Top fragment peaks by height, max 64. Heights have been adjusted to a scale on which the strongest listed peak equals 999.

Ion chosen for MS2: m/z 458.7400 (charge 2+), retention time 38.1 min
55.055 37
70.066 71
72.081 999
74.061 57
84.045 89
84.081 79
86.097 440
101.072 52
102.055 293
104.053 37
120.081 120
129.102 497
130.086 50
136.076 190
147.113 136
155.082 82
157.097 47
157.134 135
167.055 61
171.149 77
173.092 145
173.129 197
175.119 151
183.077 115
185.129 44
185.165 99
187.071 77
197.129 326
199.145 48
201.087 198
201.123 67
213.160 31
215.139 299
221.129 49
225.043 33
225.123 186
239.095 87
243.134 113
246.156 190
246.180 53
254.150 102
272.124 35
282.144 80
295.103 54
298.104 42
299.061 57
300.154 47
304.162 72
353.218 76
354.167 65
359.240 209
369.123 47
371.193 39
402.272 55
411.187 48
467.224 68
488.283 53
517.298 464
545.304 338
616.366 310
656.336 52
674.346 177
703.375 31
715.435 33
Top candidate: ELEGELAR
How sure: almost certain
Modifications: none | Chemical formula: C38H65N11O15 | Bonds covered: 6 of 7 | Protein's organism: Cryptococcus neoformans | Measured neutral mass: 915.465 Da | Order not fixed by the main ion series: E1-L2
Marked peaks: 84.05 -> Imm-E-H2O, 86.10 -> Imm-L/I, 102.06 -> a1, 175.12 -> y1, 215.14 -> a2, 225.12 -> b2-H2O, 243.13 -> b2, 246.16 -> y2, 282.14 -> int(LEG-H2O), 300.15 -> int(LEG), 354.17 -> b3-H2O, 359.24 -> y3, 371.19 -> int(GELA), 411.19 -> b4-H2O, 488.28 -> y4, 545.30 -> y5, 656.34 -> y6-H2O, 674.35 -> y6

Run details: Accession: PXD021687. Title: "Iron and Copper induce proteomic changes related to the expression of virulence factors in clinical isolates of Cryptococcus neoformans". Species sampled: Cryptococcus neoformans VNI. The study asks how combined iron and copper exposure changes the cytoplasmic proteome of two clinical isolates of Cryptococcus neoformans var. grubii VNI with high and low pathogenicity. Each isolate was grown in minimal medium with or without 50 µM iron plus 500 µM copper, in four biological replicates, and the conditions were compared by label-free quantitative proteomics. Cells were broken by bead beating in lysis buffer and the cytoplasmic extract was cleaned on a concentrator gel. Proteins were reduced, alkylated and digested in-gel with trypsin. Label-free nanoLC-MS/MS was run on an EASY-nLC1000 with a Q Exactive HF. Sample details: strain: clinical isolate 2807 (VNI); material: cytoplasmic protein extract of yeast cells; medium: minimal medium. Proteolysis was carried out with trypsin. MS/MS acquired on Q Exactive HF.